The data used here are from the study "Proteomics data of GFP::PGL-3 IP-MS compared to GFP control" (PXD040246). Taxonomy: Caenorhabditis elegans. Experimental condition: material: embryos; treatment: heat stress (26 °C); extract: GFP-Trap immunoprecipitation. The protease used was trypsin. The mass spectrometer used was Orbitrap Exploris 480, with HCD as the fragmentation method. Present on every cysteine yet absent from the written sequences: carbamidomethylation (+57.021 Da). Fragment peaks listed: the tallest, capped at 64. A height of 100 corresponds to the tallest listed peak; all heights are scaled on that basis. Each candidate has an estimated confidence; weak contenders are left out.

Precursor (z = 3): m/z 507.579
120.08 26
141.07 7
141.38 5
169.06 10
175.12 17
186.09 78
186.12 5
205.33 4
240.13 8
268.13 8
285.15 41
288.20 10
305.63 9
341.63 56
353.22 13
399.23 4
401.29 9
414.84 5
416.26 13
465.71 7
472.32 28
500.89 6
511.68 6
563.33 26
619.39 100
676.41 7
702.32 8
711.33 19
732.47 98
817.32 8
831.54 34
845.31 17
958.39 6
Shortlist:
1) VGFQPDYLFQLR with a calcium ion in place of two protons (+37.947 Da); the site is not settled: fairly high
Protein's organism: Caenorhabditis elegans
What each peak is: 120.08 -> F immonium; 563.33 -> y4; 711.33 -> y11^2; 845.31 -> b7; 175.12 -> y1; 416.26 -> y3; 288.20 -> y2; 702.32 -> y11-H2O^2; 676.41 -> y5; 958.39 -> b8; 399.23 -> y3-NH3